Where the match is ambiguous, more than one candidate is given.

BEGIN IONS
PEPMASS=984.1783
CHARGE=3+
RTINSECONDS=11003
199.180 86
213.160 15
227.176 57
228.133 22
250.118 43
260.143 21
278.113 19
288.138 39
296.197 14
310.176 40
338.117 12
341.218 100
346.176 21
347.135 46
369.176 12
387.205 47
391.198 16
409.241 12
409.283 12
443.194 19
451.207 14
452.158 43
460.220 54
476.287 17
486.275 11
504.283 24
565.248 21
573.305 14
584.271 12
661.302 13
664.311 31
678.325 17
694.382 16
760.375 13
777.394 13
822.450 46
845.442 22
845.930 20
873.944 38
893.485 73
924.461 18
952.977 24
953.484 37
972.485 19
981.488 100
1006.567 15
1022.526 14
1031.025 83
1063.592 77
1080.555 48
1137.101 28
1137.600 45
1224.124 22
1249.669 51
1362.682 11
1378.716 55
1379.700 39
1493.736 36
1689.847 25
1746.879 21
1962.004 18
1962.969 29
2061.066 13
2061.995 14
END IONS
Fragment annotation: 199.180 a2, 213.160 internal LV, 227.176 b2, 228.133 internal IN, 250.118 internal NY-CO, 260.143 internal C[Propionamide]L-CO, 278.113 internal NY, 288.138 internal C[Propionamide]L, 310.176 y2, 338.117 internal YC[Propionamide], 341.218 b3, 369.176 internal GPVD, 387.205 internal C[Propionamide]LV, 391.198 internal INY, 409.241 y3, 452.158 internal NYC[Propionamide], 476.287 a4, 486.275 b4-H2O, 504.283 b4, 565.248 internal INYC[Propionamide], 661.302 b5-NH3, 678.325 b5, 694.382 y5, 822.450 y7, 845.442 y15 2+, 873.944 y16 2+, 893.485 y8, 924.461 y17 2+, 952.977 y18 2+, 953.484 y18 2+ isotope, 972.485 y19-H2O 2+, 981.488 y19 2+, 1006.567 y9, 1031.025 y20 2+, 1063.592 y10, 1080.555 y21 2+, 1137.101 y22 2+, 1137.600 y22 2+ isotope, 1224.124 y23 2+, 1249.669 y11, 1362.682 y25 2+, 1378.716 y12, 1493.736 y13, 1689.847 y15, 1746.879 y16, 2061.066 y20
ID: LINYC[Propionamide]LVVGGTGPVDEWGIAGAREVYK, probability 90%
Modifications: propionamide on C5
Formula: C134H208N34O39S
Calculated monoisotopic mass: 2949.5059 Da
Precursor error: +2.4 ppm
Matched intensity: 80%
Cleavages seen: 21 of 26
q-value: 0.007
Observed mass: 2949.513 Da

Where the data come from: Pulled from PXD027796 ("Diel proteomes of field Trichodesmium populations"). Recorded for this sample: organism: Trichodesmium; material: colonies of mixed morphology; setting: open ocean surface, subtropical Atlantic; extract: SDS protein extract, tryptic digest. Protease used: trypsin. Acquisition was done on Q Exactive HF.